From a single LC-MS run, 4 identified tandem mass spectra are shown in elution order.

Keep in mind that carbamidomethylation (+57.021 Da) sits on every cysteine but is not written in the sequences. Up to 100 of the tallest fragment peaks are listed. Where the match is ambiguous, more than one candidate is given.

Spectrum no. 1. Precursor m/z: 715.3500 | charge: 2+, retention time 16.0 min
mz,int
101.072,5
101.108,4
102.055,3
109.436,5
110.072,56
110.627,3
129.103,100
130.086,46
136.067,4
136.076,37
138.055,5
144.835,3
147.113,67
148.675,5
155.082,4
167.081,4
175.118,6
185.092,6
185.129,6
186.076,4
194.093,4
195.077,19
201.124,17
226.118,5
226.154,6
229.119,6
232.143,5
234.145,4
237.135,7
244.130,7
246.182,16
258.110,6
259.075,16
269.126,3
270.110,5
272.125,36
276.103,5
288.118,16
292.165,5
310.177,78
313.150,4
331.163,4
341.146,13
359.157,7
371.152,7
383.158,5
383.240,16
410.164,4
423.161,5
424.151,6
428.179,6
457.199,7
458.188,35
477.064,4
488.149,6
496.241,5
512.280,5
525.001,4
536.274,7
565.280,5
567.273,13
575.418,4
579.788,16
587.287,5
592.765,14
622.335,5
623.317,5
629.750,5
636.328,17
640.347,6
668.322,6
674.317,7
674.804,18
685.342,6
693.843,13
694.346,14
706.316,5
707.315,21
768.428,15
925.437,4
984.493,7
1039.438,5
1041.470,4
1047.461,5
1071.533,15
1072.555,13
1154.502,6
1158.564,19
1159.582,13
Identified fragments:
| m/z | ion |
|---|---|
| 101.072 | imm. Q |
| 101.108 | imm. K |
| 102.055 | imm. E |
| 110.072 | imm. H |
| 129.103 | y1-H2O |
| 130.086 | y1-NH3 |
| 147.113 | y1 |
| 244.130 | a2 |
| 246.182 | y2 |
| 272.125 | b2 |
| 331.163 | a3 |
| 341.146 | b3-H2O |
| 359.157 | b3 |
| 383.240 | y3 |
| 428.179 | b4-H2O |
| 512.280 | y4 |
| 536.274 | y9++ |
| 579.788 | y10++ |
| 592.765 | b10++ |
| 622.335 | y5-H2O |
| 623.317 | y5-NH3 |
| 636.328 | y11++ |
| 640.347 | y5 |
| 768.428 | y6 |
| 984.493 | y8 |
| 1047.461 | b9 |
| 1071.533 | y9 |
| 1158.564 | y10 |
Call: [+43.0058]-DLSSSEKQEHVK, 99%
Modified residues: carbamylation on the N-terminus | Elemental formula: C58H96N18O24 | Intensity explained: 48% | Protein: Dynactin subunit 1 (DCTN1, Q14203)

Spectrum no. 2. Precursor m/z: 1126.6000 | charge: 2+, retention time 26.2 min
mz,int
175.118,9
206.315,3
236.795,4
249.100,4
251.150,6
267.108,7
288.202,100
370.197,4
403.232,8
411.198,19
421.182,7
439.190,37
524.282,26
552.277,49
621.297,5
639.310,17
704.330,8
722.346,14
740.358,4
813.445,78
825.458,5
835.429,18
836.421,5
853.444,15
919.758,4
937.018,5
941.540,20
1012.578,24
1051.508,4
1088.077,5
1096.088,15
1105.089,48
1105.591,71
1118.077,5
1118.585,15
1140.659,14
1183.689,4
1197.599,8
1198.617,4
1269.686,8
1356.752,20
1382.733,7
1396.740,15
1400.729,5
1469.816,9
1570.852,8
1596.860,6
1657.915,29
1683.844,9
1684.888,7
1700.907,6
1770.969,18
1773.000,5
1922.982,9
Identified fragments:
| m/z | ion |
|---|---|
| 175.118 | y1 |
| 249.100 | internal EH-H2O |
| 251.150 | internal HL |
| 267.108 | internal EH |
| 288.202 | y2 |
| 403.232 | y3 |
| 411.198 | a4 |
| 421.182 | b4-H2O |
| 439.190 | b4 |
| 524.282 | a5 |
| 552.277 | b5 |
| 621.297 | b6-H2O |
| 639.310 | b6 |
| 722.346 | b7-H2O |
| 740.358 | b7 |
| 813.445 | y7 |
| 835.429 | b8-H2O |
| 853.444 | b8 |
| 941.540 | y8 |
| 1012.578 | y9 |
| 1051.508 | b10-H2O |
| 1118.077 | prec-NH3++ |
| 1183.689 | y10 |
| 1382.733 | y12-NH3 |
| 1596.860 | y14-NH3 |
| 1700.907 | y15 |
Call: ATEHLSTLSEK[+43.0058]AKPALEDLR, 99%
Modified residues: carbamylation on K11 | Elemental formula: C96H162N28O34 | Intensity explained: 58% | Protein: Apolipoprotein A-I (APOA1, P02647)

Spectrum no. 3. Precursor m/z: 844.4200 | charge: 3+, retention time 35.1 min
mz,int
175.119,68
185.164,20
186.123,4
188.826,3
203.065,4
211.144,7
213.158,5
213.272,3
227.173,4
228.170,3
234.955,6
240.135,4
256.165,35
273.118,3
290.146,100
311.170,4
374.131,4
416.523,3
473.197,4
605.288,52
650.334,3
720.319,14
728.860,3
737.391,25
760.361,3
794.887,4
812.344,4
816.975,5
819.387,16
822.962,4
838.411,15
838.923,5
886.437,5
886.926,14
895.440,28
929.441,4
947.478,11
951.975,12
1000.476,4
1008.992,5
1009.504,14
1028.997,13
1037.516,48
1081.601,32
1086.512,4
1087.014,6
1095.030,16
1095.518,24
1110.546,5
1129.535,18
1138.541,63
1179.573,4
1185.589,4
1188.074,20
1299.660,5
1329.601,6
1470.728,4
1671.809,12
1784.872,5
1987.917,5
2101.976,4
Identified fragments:
| m/z | ion |
|---|---|
| 175.119 | y1 |
| 203.065 | internal SD |
| 228.170 | a2 |
| 256.165 | b2 |
| 273.118 | y2-NH3 |
| 290.146 | y2 |
| 374.131 | internal SDGN |
| 605.288 | y5 |
| 650.334 | y11-H2O++ |
| 720.319 | y6 |
| 728.860 | y12-NH3++ |
| 737.391 | y12++ |
| 794.887 | y13++ |
| 819.387 | y7 |
| 838.411 | y14++ |
| 886.437 | y15-H2O++ |
| 886.926 | y15-NH3++ |
| 895.440 | y15++ |
| 947.478 | y8 |
| 951.975 | y16++ |
| 1000.476 | y17-NH3++ |
| 1008.992 | y17++ |
| 1028.997 | y18-NH3++ |
| 1037.516 | y18++ |
| 1086.512 | y19-NH3++ |
| 1087.014 | y19-NH3++ M+1 |
| 1095.030 | y19++ |
| 1129.535 | y20-H2O++ |
| 1138.541 | y20++ |
| 1179.573 | y21-NH3++ |
| 1188.074 | y21++ |
| 1299.660 | y11-H2O |
Call: [+43.0058]-LVSDGNINSDRIQEKVDSIDDR, 99%
Modified residues: carbamylation on the N-terminus | Elemental formula: C102H171N33O42 | Intensity explained: 75% | Protein: Spectrin beta chain, non-erythrocytic 1 (SPTBN1, Q01082)

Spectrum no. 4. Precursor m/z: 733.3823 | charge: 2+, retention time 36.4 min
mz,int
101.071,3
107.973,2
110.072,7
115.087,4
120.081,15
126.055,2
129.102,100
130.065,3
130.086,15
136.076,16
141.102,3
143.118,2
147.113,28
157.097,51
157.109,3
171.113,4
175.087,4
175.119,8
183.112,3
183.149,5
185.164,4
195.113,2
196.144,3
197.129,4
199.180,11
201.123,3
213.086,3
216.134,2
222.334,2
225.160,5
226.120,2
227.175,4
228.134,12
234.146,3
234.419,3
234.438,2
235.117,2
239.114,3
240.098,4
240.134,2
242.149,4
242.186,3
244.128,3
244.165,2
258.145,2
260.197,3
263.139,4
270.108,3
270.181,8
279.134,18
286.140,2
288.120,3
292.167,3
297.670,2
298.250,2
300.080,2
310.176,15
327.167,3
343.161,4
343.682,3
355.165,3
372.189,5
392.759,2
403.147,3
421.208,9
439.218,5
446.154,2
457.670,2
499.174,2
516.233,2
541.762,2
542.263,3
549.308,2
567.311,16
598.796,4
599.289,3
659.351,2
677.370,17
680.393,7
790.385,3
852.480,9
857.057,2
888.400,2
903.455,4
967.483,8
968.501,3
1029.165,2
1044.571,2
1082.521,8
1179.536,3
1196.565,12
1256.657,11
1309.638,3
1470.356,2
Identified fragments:
| m/z | ion |
|---|---|
| 129.102 | a1 |
| 130.086 | y1-NH3 |
| 136.076 | imm. Y |
| 147.113 | y1 |
| 157.097 | b1 |
| 228.134 | internal LN |
| 240.134 | internal KE-H2O |
| 242.186 | a2 |
| 258.145 | internal KE |
| 270.108 | internal DTA-H2O |
| 270.181 | b2 |
| 288.120 | internal DTA |
| 292.167 | y2-H2O |
| 310.176 | y2 |
| 343.161 | internal LND |
| 403.147 | internal DDTA |
| 421.208 | y3-H2O |
| 439.218 | y3 |
| 446.154 | internal NDDT |
| 541.762 | y9++ |
| 542.263 | y9++ M+1 |
| 549.308 | y4-H2O |
| 567.311 | y4 |
| 598.796 | y10++ |
| 680.393 | y5 |
| 852.480 | y7 |
| 1082.521 | y9 |
| 1179.536 | y10-NH3 |
| 1196.565 | y10 |
| 1309.638 | y11 |
Call: [+43.0058]-ILNDDTALKEYK, 99%
Modified residues: carbamylation on the N-terminus | Elemental formula: C64H104N16O23 | Intensity explained: 58% | Protein: UV excision repair protein RAD23 homolog B (RAD23B, P54727)

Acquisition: The specimen is from Homo sapiens. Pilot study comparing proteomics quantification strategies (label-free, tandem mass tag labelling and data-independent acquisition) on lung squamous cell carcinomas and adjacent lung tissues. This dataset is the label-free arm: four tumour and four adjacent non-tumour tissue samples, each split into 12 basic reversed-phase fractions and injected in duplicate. enzyme=trypsin. For these spectra the fragmentation method was HCD.